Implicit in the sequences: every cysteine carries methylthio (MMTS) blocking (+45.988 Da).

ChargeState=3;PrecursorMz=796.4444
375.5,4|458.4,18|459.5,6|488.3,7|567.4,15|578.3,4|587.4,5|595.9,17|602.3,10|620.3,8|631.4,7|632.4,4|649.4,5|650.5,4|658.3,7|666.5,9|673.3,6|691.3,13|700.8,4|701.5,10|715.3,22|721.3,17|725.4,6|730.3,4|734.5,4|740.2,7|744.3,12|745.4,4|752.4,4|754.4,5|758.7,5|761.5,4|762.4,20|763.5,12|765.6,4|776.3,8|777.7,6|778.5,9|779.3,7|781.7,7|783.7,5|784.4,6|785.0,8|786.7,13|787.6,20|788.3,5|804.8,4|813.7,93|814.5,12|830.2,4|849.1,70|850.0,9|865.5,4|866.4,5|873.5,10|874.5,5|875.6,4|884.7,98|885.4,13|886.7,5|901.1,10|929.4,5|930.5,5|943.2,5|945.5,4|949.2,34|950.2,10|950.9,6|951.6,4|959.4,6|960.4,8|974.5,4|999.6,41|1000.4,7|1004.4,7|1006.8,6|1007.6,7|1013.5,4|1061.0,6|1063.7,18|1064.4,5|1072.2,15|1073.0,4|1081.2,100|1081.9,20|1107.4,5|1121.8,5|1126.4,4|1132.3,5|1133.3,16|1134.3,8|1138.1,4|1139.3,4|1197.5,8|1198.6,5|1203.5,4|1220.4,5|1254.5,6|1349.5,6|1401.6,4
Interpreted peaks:
mz,ion
488.3,y4
567.4,y10(2+)
595.9,y11(2+)
602.3,b5-18
620.3,b5
658.3,y6
673.3,b6-18
691.3,b6
721.3,y20(3+)
744.3,b7-18
745.4,b7-18+i
762.4,b7
763.5,b7+i
813.7,y15(2+)
849.1,y16(2+)
865.5,b16(2+)
873.5,y8
874.5,y8+i
884.7,y17(2+)
901.1,b17(2+)
949.2,y18(2+)
999.6,y19(2+)
1063.7,b20(2+)
1072.2,y20-18(2+)
1081.2,y20(2+)
1197.5,b11
1198.6,b11+i
1254.5,b12
Assignment: IIYTEAAPKPIGPYSQAVLIDK
Confidence: very high
Other possibilities: nothing close
PTMs: none; Calculated mass: 2386.3148 Da; Explained intensity: 58%; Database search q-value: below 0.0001; Protein's organism: Bemisia tabaci; Neutral mass: 2386.311 Da

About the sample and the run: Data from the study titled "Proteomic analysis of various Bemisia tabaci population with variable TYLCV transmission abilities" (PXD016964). The material is from Bemisia tabaci. Conditions of this sample: material: whole adult insects; medium: cotton seedlings. The enzyme used for digestion was trypsin. Note that the instrument was LTQ Orbitrap Velos. Fragment m/z values are accurate only to about 0.5.